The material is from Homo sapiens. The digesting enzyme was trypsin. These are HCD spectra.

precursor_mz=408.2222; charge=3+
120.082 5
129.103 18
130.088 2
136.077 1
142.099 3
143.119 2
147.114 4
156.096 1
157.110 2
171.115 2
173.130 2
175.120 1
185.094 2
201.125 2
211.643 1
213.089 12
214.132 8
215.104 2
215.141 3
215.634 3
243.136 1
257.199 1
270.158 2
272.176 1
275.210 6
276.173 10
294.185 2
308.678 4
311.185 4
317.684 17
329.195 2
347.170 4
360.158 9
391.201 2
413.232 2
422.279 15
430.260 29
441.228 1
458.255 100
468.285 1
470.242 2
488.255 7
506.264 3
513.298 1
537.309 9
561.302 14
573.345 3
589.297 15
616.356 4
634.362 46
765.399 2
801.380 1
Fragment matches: 147.114 is y1 +K, 275.210 is y2 +K, 422.279 is y3 +F, 211.643 is y3++, 537.309 is y4 +D, 634.362 is y5 +P, 317.684 is y5++, 765.399 is y6 +M, 214.132 is b2 +RG, 311.185 is b3 +P, 156.096 is b3++, 458.255 is b4 +F, 589.297 is b5 +M, 801.380 is b7 +PD, 129.103 is y1-H2O, 130.088 is y1-NH3, 257.199 is y2-H2O, 616.356 is y5-H2O, 308.678 is y5-H2O++, 441.228 is b4-NH3, 430.260 is a4, 561.302 is a5, 185.094 is PD-CO internal, 213.089 is PD internal, 276.173 is FK internal, 360.158 is PDF internal, 391.201 is DFK internal, 488.255 is PDFK internal, 120.082 is immonium F
Peptide matches:
* RGPFMPDFKK (0.99)
Modified residues: none
Formula: C57H87N15O13S
Intensity explained: 88%
Bonds covered: 8 of 9
From protein: UDP-glucuronosyltransferase 3A2 (UGT3A2, Q3SY77)
Neutral mass: 1221.645 Da
Residues the ladder does not order: R1-G2